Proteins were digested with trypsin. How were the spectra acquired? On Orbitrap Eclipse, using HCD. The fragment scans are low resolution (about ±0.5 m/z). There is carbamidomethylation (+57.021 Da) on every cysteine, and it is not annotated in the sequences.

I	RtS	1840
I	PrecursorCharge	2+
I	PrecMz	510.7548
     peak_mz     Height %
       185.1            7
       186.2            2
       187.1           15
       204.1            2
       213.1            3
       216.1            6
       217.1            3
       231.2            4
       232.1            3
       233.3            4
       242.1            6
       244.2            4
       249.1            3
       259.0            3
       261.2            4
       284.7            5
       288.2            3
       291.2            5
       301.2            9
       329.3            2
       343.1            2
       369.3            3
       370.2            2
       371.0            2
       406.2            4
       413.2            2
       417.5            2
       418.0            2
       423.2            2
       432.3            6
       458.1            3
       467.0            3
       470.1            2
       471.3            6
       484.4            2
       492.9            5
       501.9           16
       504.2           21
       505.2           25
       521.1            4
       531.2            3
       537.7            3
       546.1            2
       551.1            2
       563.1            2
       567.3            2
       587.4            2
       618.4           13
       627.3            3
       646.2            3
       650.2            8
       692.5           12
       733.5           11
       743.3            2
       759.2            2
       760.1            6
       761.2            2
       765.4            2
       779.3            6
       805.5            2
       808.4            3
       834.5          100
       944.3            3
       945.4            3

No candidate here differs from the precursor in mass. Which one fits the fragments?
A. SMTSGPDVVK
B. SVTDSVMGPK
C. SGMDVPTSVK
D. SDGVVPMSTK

Choice B, SVTDSVMGPK. Matched fragment ions of the b and y series: 1 for A, 11 for B, 3 for C and 4 for D.

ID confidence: 99%
Fragment ions:
ion	m/z
y8	834.5
p-H2O(2+)	501.9
b2	187.1
y6	618.4
y7	733.5
y3	301.2
y4	432.3
y2	244.2
b3	288.2